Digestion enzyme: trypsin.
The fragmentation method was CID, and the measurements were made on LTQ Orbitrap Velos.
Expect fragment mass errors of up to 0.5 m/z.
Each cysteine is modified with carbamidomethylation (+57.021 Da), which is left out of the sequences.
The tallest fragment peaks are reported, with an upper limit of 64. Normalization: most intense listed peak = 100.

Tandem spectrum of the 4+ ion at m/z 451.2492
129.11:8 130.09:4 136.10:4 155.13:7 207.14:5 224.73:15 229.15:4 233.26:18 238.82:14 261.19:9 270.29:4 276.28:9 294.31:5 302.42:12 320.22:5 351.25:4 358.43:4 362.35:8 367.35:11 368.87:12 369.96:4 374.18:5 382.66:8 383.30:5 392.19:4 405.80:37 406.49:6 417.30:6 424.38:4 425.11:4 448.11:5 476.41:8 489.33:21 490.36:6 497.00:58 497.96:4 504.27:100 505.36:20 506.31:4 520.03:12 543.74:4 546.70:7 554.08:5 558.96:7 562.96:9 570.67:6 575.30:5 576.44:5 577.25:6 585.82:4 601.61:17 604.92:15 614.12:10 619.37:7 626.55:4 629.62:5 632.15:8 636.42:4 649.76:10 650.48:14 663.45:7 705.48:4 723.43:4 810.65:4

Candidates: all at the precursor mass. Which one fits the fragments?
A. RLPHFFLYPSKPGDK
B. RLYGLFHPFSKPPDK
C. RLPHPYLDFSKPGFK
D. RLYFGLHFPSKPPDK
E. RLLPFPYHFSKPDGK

C. The b and y ions that match come to 7 for A, 6 for B, 18 for C, 4 for D and 5 for E.

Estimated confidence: 0.99
Fragment ions: 294.31 = y2 +FK, 351.25 = y3 +G, 224.73 = y4^2 +P, 663.45 = y6 +SK, 810.65 = y7 +F, 405.80 = y7^2, 520.03 = y9^2 +LD, 649.76 = y11^2 +PY, 270.29 = b2 +RL, 367.35 = b3 +P, 504.27 = b4 +H, 497.00 = b8^2, 614.12 = b10^2 +FS, 276.28 = y2-H2O, 604.92 = b10-H2O^2, 476.41 = a4, 601.61 = y10^2 or b5, 136.10 = immonium Y, 505.36 = b4+i